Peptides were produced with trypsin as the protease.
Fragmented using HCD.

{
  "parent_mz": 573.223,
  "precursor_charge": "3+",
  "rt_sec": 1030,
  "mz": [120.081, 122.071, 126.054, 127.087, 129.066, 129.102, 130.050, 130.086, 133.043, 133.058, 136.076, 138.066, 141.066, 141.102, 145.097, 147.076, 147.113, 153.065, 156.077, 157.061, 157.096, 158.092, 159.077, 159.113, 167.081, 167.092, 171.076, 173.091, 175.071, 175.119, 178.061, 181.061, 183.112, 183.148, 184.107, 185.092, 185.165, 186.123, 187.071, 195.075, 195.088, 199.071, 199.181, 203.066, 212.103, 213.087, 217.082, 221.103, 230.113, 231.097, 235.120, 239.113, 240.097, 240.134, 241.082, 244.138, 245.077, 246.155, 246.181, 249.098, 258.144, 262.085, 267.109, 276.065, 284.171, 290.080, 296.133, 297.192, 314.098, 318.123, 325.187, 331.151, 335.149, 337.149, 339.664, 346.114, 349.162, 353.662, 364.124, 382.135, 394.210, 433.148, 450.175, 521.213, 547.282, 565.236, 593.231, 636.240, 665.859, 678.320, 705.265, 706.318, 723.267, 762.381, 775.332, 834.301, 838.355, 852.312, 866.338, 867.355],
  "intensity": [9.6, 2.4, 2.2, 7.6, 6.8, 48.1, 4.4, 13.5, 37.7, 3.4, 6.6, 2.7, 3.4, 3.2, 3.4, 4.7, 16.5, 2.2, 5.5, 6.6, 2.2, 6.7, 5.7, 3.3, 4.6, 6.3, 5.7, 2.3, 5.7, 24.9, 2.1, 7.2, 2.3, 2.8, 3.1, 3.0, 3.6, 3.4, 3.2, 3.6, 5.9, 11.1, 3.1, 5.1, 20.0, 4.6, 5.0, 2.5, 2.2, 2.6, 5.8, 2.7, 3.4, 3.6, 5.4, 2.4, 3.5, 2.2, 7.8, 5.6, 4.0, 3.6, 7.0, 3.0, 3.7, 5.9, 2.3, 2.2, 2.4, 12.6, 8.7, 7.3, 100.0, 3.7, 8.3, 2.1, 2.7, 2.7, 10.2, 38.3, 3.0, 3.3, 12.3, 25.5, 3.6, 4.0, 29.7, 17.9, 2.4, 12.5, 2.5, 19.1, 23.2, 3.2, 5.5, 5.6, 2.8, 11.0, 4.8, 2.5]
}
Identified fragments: 175.12 is y1+, 335.15 is y2+, 450.18 is y3+, 521.21 is y4+, 636.24 is y5+, 723.27 is y6+, 852.31 is y7+, 245.08 is b2+, 382.14 is b3+, 240.10 is b4++, 593.23 is b5+, 706.32 is b6+, 353.66 is b6++, 866.34 is b7+, 158.09 is y1-NH3+, 318.12 is y2-NH3+, 433.15 is y3-NH3+, 705.27 is y6-H2O+, 834.30 is y7-H2O+, 364.12 is b3-H2O+, 217.08 is a2+, 565.24 is a5+, 678.32 is a6+, 838.36 is a7+, 159.08 is internal DA-CO, 175.07 is internal SD-CO, 184.11 is internal PN-CO, 187.07 is internal DA, 203.07 is internal SD, 212.10 is internal PN, 235.12 is internal HP, 239.11 is internal EH-CO, 249.10 is internal EH-H2O, 262.09 is internal C[Carbamidomethyl]E-CO, 267.11 is internal EH, 276.07 is internal DC[Carbamidomethyl], 290.08 is internal C[Carbamidomethyl]E, 325.19 is internal PNL, 349.16 is internal HPN, 133.04 is imm(C(cam))
Sequences that fit:
#1 DEHPNLC[Carbamidomethyl]ESDADC[Carbamidomethyl]R: very high, 99%
Modified residues: carbamidomethylation on C7 and carbamidomethylation on C13; Explained intensity: 62%; Backbone bonds with an ion: 12 of 13; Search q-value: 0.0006; Precursor neutral mass: 1716.647 Da